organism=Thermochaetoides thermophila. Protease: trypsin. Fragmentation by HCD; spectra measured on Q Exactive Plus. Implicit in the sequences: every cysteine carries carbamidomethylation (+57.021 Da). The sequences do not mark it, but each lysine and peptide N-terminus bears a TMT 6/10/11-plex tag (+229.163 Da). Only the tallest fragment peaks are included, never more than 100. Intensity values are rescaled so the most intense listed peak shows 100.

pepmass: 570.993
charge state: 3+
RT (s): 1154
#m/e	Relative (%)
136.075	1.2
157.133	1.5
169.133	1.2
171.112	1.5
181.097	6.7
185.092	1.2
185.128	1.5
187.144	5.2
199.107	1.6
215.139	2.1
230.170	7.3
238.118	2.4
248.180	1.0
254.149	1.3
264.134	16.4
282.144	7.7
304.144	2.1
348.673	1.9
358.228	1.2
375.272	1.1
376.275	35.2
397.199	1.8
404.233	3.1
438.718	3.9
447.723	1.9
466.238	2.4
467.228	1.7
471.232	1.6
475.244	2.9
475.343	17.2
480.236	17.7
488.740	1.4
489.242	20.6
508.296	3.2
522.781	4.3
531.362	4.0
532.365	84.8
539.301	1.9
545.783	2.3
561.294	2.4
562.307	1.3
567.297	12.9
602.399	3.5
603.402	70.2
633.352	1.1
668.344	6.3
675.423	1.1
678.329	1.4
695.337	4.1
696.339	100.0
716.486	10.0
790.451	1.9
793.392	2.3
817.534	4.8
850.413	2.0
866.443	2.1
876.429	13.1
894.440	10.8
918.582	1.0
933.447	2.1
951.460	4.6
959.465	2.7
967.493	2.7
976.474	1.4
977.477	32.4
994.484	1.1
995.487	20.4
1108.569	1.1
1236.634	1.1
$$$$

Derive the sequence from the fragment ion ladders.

Charge 3+ and m/z 570.993 put the neutral mass of the precursor at 1709.957 Da.

y-ion ladder, read starting at the C-terminus, from H2O plus a proton (19.018):
y1 376.275: +357.257 = K(+229.16)
y2 475.343: +99.068 = V
y3 532.365: +57.022 = G
y4 603.402: +71.037 = A
y5 716.486: +113.084 = L/I
y6 817.534: +101.048 = T
y7 918.582: +101.048 = T
What is left from the last y ion to MH+: 792.38 = a gap, not read here

Take a proton (1.007) as the start and read the b series from the N-terminus:
b2 404.233: +403.226 = tentatively S + S, after taking off the terminal +229.16
b3 567.297: +163.064 = Y
b4 696.339: +129.042 = E
b5 793.392: +97.053 = P
b6 894.440: +101.048 = T
b7 995.487: +101.047 = T
b8 1108.569: +113.082 = L/I
b? 1236.634: +128.065 = a gap (could be Q, or A + G, in either order)
The gap from the last b ion to the whole peptide (MH+, less water) is 456.32, which corresponds to a gap (could be K(+229.16) + V, in either order)

The steps fix [403.226 Da]YEPTTLAGVK, where a mass stands for residues that they leave open. Each L may be isoleucine.

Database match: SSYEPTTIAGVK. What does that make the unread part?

403.226 Da is [+229.1629]-SS, whose residues add up to 403.227.
Peptide mass: 1709.961 Da (calculated).

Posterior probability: 0.99
Identified fragments:
376.28	y1
475.34	y2
532.37	y3
603.40	y4
716.49	y5
817.53	y6
918.58	y7
404.23	b2
567.30	b3
696.34	b4
793.39	b5
894.44	b6
995.49	b7
1108.57	b8
1236.63	b10
678.33	b4-H2O
876.43	b6-H2O
977.48	b7-H2O
539.30	a3
668.34	a4
866.44	a6
967.49	a7
157.13	int(IA-CO)
171.11	int(PT-CO)
181.10	int(PT-H2O)
185.13	int(IA)
187.14	int(TI-CO)
199.11	int(PT)
215.14	int(TI)
136.08	Y immonium
230.17	intact tag